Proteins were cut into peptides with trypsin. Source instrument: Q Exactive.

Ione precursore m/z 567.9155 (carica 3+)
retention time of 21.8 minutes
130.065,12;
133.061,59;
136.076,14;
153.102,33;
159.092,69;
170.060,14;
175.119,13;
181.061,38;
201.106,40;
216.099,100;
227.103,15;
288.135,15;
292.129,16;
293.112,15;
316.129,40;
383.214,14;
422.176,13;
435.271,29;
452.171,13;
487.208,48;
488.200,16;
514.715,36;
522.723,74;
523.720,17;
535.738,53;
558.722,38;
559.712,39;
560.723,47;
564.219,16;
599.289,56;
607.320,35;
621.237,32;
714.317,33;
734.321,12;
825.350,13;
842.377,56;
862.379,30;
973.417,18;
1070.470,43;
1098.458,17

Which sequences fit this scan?
1. SQWETPMQDSEHAR | near certain, 99%

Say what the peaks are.
- 175.119: y1
- 383.214: y3
- 599.289: y5
- 714.317: y6
- 842.377: y7
- 973.417: y8
- 487.208: y8++
- 1070.470: y9
- 535.738: y9++
- 216.099: b2
- 825.350: y7-NH3
- 159.092: imm(W)

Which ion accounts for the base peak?
The peak at m/z 216.099 is b2: the first 2 residues (SQ), charge 1+.

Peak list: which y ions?
y1, y3, y5, y6, y7, y8 and y9.

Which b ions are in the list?
b2.

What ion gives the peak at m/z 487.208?
The peak at m/z 487.208 is assigned to y8++, which represents the last 8 residues (MQDSEHAR), charge 2+.